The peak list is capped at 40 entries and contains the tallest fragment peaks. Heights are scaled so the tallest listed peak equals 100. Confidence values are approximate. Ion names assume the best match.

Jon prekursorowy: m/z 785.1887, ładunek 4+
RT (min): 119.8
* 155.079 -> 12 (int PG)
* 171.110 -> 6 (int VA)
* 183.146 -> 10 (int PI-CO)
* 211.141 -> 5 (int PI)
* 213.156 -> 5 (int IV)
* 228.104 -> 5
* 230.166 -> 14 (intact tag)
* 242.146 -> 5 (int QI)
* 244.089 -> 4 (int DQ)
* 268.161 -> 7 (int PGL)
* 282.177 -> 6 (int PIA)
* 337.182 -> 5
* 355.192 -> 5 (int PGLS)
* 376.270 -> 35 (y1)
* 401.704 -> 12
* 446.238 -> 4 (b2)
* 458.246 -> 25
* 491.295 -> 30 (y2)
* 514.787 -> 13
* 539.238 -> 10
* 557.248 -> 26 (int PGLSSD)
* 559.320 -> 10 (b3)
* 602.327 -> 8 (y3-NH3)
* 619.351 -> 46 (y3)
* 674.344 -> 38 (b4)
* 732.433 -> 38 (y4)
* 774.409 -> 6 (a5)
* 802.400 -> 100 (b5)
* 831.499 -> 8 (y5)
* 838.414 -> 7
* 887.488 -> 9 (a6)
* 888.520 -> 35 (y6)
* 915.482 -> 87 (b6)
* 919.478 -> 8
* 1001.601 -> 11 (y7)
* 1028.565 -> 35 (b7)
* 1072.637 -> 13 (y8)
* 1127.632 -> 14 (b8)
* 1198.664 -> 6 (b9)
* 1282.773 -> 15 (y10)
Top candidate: (tmt)-ESLDQIIVATPGLSSDPIALGVLQDK(tmt)
Probability: 0.99
Chemical formula: C134[13C]8H239N31[15N]2O45 | Share of listed intensity explained: 89% | Bonds covered: 17 of 25 | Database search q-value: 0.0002 | Protein match: Ubiquitin-like protein 7 (Ubl7, Q91W67) | Measured neutral mass: 3136.726 Da | Order not fixed by the main ion series: E1-S2, T10-D16, P17-I18

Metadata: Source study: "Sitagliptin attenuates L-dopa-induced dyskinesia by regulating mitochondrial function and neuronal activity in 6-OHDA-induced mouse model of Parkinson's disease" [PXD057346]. Sample source (organism): Mus musculus. Conditions of this sample: run type: fraction series; material: striatum; mixed conditions: vehicle + L-dopa and sitagliptin + L-dopa; fraction: fraction 05. Peptides were generated by digestion with trypsin. The measurements used Orbitrap Exploris 240 as the mass spectrometer and HCD for fragmentation.